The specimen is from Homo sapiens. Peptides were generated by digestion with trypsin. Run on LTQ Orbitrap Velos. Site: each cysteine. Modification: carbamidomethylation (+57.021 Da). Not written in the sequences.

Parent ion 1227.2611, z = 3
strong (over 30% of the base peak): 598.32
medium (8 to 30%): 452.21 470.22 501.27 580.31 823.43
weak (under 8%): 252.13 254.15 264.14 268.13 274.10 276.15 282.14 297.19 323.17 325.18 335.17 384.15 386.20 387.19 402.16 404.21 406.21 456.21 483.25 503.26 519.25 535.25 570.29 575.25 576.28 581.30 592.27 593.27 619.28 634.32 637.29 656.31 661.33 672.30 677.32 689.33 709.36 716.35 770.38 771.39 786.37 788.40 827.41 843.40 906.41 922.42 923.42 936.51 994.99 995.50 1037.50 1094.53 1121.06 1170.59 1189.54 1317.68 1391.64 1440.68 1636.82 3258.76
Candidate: TGDAGPVGPP[Oxidation]GPP[Oxidation]GPPGPPGPPSAGFDFSFLPQPPQEK (0.30)
Observed mass: 3678.761 Da
Fragment matches: 598.32 -> y5+, 823.43 -> y7+, 501.27 -> y4+, 452.21 -> internal PPQE, 580.31 -> y5-H2O+, 637.29 -> b8-H2O+, 323.17 -> internal PQP, 936.51 -> y8+, 519.25 -> internal PP[Oxidation]GPPG, 384.15 -> b5-H2O+, 252.13 -> internal GPP, 386.20 -> y3-H2O+, 1317.68 -> y11+, 1189.54 -> b14+, 1440.68 -> b17+, 709.36 -> y6-NH3+, 922.42 -> b11+, 268.13 -> internal GPP[Oxidation], 1170.59 -> y10+, 994.99 -> y18++, 677.32 -> internal PQPPQE, 387.19 -> y3-NH3+, 274.10 -> b3+, 483.25 -> y4-H2O+, 406.21 -> internal PGPPG, 402.16 -> b5+, 325.18 -> internal AGPV, 404.21 -> y3+, 276.15 -> y2+, 254.15 -> internal GPV, 282.14 -> internal PPS, 264.14 -> internal PPS-H2O